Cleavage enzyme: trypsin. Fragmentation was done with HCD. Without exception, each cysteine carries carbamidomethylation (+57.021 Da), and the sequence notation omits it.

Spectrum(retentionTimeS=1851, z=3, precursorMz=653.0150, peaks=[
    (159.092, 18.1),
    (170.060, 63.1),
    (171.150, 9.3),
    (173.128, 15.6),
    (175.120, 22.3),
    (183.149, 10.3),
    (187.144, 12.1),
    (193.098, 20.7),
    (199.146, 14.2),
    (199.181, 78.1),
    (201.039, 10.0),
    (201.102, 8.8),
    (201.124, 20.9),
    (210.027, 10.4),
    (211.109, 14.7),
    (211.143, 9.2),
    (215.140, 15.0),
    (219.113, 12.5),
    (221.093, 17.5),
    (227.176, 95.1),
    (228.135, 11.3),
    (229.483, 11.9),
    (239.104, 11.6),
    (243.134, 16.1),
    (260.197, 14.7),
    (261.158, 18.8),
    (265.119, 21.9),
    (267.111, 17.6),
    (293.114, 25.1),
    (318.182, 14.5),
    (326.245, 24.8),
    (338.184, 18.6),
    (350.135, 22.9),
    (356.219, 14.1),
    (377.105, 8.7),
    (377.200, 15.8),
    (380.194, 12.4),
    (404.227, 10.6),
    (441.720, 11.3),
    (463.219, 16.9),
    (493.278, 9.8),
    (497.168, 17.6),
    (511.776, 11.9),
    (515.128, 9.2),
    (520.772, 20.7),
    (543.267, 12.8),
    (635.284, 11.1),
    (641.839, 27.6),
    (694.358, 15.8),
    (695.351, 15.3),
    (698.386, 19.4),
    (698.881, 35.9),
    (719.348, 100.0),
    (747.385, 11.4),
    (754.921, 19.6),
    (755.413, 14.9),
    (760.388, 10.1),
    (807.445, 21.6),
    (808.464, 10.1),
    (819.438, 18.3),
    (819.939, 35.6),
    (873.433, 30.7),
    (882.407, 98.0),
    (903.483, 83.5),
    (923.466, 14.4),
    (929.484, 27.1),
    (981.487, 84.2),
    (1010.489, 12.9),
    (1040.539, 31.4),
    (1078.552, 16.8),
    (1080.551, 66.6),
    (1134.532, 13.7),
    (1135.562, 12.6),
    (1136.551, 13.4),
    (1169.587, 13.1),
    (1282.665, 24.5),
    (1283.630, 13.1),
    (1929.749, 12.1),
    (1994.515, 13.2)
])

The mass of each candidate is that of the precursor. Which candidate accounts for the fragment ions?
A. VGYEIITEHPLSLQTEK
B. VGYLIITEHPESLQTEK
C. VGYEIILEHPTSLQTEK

C
b and y ions matched to peaks: 7 for A, 3 for B and 11 for C.

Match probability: 0.99
Peak assignments: y3 377.200; y9-H2O^2+ 511.776; y9^2+ 520.772; y11^2+ 641.839; y12^2+ 698.386; y13^2+ 754.921; y14^2+ 819.438; y14^2+ iso1 819.939; y8 903.483; y16^2+ 929.484; y9 1040.539; y10 1169.587; y11 1282.665